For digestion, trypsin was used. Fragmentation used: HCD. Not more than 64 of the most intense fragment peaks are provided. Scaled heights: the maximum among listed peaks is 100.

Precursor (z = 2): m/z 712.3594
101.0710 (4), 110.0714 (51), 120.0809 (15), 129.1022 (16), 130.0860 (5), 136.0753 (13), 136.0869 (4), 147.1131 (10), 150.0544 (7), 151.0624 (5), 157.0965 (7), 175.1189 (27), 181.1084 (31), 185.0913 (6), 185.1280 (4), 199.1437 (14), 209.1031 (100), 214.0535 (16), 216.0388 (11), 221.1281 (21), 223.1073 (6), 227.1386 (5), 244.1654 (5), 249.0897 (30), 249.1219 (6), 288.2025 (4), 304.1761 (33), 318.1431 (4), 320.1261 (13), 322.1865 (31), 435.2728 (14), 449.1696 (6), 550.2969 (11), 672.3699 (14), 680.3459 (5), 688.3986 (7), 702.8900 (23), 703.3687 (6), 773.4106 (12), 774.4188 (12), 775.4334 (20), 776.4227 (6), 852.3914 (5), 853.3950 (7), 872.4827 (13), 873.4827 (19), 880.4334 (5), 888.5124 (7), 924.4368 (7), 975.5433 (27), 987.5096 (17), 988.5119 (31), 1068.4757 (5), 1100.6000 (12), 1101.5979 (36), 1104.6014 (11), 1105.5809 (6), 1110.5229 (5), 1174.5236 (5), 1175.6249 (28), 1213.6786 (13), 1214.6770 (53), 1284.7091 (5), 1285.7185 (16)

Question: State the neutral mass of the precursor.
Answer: 1422.704 Da, found by subtracting 1.00728 from the m/z and multiplying the difference by 2.

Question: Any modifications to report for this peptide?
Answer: Yes. The peptide carries the following: oxidation on M2.

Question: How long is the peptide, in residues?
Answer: The peptide has 13 residues.

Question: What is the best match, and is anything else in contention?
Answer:
- TM(ox)AESLSSAELLR (99%)

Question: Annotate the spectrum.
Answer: b2 (249.0897), y11 (1175.6249), y9 (975.5433), y1 (175.1189), y7 (775.4334), b3 (320.1261), y8 (888.5124), y6 (688.3986), b2-CH4SO (185.0913), b4 (449.1696), y2 (288.2025)
Another precursor seems to contribute: HALLDVTPSAIER, charge 2, m/z 711.39; its peaks: b2 (209.1031), b3 (322.1865), b4 (435.2728), b5 (550.2969), y6 (672.3699), y7 (773.4106), y8 (872.4827), y9 (987.5096), y10 (1100.6000), y11 (1213.6786), y12 (1284.7091)